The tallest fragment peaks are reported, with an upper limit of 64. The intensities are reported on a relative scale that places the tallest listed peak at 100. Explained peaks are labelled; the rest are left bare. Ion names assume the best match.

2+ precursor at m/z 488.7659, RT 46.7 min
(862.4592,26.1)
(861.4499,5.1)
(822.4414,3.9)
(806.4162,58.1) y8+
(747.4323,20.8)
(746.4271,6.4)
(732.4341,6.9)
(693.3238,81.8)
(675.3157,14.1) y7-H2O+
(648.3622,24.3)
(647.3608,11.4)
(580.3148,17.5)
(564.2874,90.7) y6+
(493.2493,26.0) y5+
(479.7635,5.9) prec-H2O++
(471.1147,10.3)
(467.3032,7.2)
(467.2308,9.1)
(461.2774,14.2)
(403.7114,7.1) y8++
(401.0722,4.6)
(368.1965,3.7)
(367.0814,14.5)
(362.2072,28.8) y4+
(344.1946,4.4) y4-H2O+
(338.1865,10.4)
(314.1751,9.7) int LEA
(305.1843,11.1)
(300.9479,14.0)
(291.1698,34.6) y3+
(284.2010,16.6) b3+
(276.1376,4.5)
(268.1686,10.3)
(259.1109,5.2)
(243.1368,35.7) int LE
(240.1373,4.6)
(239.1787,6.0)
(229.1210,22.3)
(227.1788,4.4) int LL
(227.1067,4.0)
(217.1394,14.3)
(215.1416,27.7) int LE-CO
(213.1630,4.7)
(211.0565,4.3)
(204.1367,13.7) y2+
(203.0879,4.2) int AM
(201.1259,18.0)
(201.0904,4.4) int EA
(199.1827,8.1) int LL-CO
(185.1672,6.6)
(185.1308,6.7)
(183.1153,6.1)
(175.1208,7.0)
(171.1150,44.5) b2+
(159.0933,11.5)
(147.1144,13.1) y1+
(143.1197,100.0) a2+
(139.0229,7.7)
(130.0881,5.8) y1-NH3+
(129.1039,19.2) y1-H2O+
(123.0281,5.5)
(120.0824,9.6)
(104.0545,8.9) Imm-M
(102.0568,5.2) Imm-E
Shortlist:
  GLLEAMASGK [99%]
Modified residues: none; Monoisotopic mass: 975.5059 Da; Matched intensity: 56%; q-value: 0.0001; Neutral mass: 975.517 Da; Order taken from the database: G1-L2
Likely co-fragmented peptide: IDVWGVGTK, charge 2, m/z 487.77; its peaks: 229.1210 -> b2+ | 305.1843 -> y3+ | 461.2774 -> y5+ | 647.3608 -> y6+ | 746.4271 -> y7+ | 861.4499 -> y8+

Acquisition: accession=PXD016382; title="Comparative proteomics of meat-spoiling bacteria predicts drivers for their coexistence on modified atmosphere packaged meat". The sample: material: bacterial cells; medium: meat simulation medium; time: exponential growth phase. Protein cleavage by trypsin. Spectra were acquired by HCD fragmentation; the instrument was Q Exactive HF-X.